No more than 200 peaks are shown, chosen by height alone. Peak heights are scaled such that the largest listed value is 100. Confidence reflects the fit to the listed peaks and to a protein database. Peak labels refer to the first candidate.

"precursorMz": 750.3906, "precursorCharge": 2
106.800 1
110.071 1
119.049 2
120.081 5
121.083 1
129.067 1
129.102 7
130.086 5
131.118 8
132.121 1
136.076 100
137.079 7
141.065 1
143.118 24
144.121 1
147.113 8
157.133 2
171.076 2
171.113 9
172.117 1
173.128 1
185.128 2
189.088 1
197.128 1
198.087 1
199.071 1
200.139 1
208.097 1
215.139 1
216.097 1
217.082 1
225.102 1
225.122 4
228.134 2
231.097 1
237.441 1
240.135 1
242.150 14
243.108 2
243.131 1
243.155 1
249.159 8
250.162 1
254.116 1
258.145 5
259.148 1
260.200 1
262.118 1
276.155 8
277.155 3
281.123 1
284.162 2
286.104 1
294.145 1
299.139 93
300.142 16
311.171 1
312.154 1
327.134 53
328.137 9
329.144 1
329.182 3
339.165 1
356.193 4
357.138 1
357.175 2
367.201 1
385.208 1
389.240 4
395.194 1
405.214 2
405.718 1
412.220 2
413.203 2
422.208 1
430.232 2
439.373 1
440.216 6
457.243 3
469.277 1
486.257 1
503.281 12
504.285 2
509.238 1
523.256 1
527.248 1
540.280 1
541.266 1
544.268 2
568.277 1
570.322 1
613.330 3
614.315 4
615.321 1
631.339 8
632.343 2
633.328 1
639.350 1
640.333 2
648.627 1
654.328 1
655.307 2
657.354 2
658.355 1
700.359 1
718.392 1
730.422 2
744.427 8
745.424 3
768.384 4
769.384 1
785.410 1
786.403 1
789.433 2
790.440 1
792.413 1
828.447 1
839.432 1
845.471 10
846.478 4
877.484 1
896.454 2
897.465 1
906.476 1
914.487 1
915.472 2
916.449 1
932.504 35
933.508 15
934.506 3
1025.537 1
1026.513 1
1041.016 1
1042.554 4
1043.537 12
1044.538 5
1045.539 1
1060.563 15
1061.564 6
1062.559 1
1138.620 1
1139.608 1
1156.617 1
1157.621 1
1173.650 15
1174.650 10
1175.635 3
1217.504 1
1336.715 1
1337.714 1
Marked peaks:
- y1 +K, 147.113
- y2 +E, 276.155
- y3 +I, 389.240
- y4 +N, 503.281
- y5 +Q, 631.339
- y6 +L, 744.427
- y7 +T, 845.471
- y8 +S, 932.504
- y9 +Q, 1060.563
- y10 +L, 1173.650
- y11 +Y, 1336.715
- b2 +YY, 327.134
- b3 +L, 440.216
- b4 +Q, 568.277
- b5 +S, 655.307
- y1-H2O, 129.102
- y1-NH3, 130.086
- y2-H2O, 258.145
- y4-NH3, 486.257
- y5-H2O, 613.330
- y5-NH3, 614.315
- y7-NH3, 828.447
- y8-H2O, 914.487
- y8-NH3, 915.472
- y9-H2O, 1042.554
- y9-NH3, 1043.537
- y10-NH3, 1156.617
- b3-H2O, 422.208
- a2, 299.139
- a3, 412.220
- a4, 540.280
- internal ST-H2O, 171.076
- internal ST, 189.088
- internal TL-H2O, 197.128
- internal QS-H2O, 198.087
- internal NI-CO, 200.139
- internal TL, 215.139
- internal QS, 216.097
- internal NI, 228.134
- internal LQ, 242.150
- internal QN, 243.108
- internal YL-CO, 249.159
- internal YL, 277.155
- internal LQS-H2O, 311.171
- internal LQS, 329.182
- internal NIE-H2O, 339.165
- internal LQN, 356.193
- internal NIE, 357.175
- internal YLQ, 405.214
- internal LQST, 430.232
- internal TLQN, 457.243
- internal LQNI, 469.277
- imm. Y, 136.076
- imm. Y 13C, 137.079
- internal LQ 13C, 243.155
- internal YL-CO 13C, 250.162
- y2-H2O 13C, 259.148
- a2 13C, 300.142
- b2 13C, 328.137
- y4 13C, 504.285
- y5-NH3 13C, 615.321
- y5 13C, 632.343
- y6 13C, 745.424
- y7 13C, 846.478
- y8 13C, 933.508
- y8 13C2, 934.506
- y9-NH3 13C, 1044.538
- y9-NH3 13C2, 1045.539
- y9 13C, 1061.564
- y9 13C2, 1062.559
- y10-NH3 13C, 1157.621
- y10 13C, 1174.650
- y11 13C, 1337.714
Assignment: YYLQSTLQNIEK
Est. probability: 99%
Mods: none | Molecular formula: C68H106N16O22 | Error: -0.1 ppm | Backbone bonds with an ion: 11 of 11 | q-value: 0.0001 | Precursor neutral mass: 1498.767 Da

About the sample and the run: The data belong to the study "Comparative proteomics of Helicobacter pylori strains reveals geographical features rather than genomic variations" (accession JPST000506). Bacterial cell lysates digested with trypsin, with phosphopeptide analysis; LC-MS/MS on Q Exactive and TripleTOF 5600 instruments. The sample: organism: Helicobacter pylori. Proteins were digested with trypsin.